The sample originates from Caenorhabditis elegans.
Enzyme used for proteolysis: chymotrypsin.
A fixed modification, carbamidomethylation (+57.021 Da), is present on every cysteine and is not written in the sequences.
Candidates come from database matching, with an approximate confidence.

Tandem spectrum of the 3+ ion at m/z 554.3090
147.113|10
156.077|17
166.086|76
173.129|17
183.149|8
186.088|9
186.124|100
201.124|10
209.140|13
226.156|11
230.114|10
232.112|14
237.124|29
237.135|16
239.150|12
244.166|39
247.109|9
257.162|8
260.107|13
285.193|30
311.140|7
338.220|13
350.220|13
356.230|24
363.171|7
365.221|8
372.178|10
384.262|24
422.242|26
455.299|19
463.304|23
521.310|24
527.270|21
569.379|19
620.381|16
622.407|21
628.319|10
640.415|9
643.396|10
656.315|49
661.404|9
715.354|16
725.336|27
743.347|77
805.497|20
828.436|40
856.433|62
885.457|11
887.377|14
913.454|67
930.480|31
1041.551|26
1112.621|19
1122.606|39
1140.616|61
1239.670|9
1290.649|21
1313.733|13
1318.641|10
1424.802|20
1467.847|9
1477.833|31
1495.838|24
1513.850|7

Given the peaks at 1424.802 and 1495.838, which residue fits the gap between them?
The step is 71.036; alanine (A) has residue mass 71.037 and matches it.

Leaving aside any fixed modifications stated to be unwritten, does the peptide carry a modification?
No reportable modification.

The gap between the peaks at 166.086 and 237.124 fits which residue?
Measured gap 71.038 versus residue mass 71.037: a match to alanine (A).

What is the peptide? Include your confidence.
GQRANESLGKVVGKAF
Probability correct: 99%

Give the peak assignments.
166.086: y1, 173.129: internal SL-CO, 186.088: b2, 186.124: internal GK, 201.124: internal SL, 237.124: y2, 257.162: internal GKA, 285.193: internal GKV, 356.230: internal VGKA, 363.171: b7-H2O 2+, 365.221: y3, 372.178: b7 2+, 384.262: internal GKVV, 422.242: y4, 521.310: y5, 527.270: b5, 620.381: y6, 628.319: a6, 656.315: b6, 715.354: a7, 725.336: b7-H2O, 743.347: b7, 805.497: y8, 828.436: a8, 856.433: b8, 885.457: a9, 913.454: b9, 1041.551: b10, 1112.621: a11, 1122.606: b11-H2O, 1140.616: b11, 1424.802: b14, 1467.847: a15, 1477.833: b15-H2O, 1495.838: b15

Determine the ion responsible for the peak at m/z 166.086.
The signal at m/z 166.086 corresponds to y1, namely the last residue (F), charge 1+.